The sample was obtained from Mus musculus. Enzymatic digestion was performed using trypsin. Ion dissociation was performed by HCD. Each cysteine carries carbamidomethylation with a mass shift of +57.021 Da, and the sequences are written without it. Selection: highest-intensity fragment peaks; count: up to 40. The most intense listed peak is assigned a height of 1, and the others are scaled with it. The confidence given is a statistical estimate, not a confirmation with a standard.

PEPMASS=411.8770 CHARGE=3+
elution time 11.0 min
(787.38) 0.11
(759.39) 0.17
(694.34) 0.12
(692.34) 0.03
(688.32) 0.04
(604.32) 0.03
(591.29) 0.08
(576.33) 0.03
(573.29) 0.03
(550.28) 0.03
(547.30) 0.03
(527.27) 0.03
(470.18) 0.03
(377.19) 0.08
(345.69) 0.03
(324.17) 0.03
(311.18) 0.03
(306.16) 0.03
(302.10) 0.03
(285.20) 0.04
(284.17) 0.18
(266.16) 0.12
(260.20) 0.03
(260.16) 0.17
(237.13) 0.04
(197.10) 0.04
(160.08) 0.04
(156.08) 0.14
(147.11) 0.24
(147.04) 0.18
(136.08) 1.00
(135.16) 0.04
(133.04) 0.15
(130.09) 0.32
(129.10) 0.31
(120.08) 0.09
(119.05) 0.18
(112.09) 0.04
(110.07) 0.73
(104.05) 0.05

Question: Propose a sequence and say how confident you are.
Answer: YGRVAGCSVHK (prob. 99%)

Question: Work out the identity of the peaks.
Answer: {"110.07": "immonium H", "112.09": "immonium R-NH3", "129.10": "y1-H2O+", "130.09": "y1-NH3+", "133.04": "immonium C(cam)", "136.08": "immonium Y", "147.11": "y1+", "237.13": "internal VH", "266.16": "y2-H2O+", "284.17": "y2+", "306.16": "internal SVH-H2O", "324.17": "internal SVH", "377.19": "b3+", "527.27": "y10-NH3++", "547.30": "b5+", "576.33": "a6+", "604.32": "b6+"}

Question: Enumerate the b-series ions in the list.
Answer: b3, b5 and b6.

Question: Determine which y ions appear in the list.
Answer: y1 and y2.

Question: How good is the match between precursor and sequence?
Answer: With a calculated m/z of 411.8768, the error comes to +0.6 ppm.

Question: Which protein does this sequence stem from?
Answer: RNA-binding protein Raly (Raly, Q64012), residues 45 to 55.